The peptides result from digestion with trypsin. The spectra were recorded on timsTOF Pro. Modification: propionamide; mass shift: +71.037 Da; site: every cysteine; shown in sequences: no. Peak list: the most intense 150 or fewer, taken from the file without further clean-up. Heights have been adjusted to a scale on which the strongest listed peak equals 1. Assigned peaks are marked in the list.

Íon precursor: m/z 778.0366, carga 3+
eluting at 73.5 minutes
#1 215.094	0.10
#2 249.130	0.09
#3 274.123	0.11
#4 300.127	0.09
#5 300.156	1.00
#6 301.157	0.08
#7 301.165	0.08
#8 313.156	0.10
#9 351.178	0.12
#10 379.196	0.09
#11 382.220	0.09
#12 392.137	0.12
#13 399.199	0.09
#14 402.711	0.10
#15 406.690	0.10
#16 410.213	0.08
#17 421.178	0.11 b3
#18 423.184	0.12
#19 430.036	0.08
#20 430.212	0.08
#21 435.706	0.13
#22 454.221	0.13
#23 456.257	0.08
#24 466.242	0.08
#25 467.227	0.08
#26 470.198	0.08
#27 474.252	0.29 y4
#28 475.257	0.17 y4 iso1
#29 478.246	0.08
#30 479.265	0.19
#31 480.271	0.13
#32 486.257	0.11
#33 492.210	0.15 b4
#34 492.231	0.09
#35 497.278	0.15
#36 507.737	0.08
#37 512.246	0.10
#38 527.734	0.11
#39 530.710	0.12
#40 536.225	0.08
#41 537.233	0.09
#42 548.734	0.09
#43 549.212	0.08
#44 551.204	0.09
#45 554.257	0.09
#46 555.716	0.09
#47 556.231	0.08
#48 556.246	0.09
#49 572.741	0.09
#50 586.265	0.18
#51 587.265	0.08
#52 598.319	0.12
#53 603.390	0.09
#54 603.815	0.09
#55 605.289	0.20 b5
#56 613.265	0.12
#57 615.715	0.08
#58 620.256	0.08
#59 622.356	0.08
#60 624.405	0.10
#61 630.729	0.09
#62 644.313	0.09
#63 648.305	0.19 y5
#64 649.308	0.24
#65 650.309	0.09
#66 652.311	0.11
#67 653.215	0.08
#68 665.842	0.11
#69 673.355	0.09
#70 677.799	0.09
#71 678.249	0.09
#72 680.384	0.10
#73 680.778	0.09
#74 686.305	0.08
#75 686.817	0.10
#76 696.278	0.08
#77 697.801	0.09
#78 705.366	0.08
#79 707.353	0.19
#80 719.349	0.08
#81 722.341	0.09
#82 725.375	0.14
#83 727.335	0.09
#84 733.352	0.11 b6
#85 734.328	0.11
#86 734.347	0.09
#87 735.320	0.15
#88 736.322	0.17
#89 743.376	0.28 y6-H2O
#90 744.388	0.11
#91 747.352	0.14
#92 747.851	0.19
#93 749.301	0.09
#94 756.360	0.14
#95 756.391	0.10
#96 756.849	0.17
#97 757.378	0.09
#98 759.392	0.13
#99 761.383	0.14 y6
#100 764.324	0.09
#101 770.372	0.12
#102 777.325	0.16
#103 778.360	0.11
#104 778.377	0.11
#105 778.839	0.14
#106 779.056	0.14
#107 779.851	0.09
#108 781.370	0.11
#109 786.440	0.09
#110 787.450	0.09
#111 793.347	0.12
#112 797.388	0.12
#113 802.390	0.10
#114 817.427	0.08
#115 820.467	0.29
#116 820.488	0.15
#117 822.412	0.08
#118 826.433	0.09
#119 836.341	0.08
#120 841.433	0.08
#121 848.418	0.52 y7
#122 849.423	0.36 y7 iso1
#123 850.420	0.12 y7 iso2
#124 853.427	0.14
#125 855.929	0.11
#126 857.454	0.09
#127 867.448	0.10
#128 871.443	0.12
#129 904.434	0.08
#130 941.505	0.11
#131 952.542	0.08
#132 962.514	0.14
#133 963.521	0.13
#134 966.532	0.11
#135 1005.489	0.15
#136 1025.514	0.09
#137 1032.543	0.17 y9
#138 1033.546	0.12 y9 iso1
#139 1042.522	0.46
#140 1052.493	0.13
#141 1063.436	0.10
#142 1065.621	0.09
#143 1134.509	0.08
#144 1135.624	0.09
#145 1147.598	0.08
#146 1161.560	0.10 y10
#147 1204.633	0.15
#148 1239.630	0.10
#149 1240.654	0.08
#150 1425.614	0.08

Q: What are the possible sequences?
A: YEQAIQCYTEAISLCPTEK [99%]

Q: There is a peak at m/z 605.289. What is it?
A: Assignment for m/z 605.289: b5, i.e. the first 5 residues (YEQAI), charge 1+.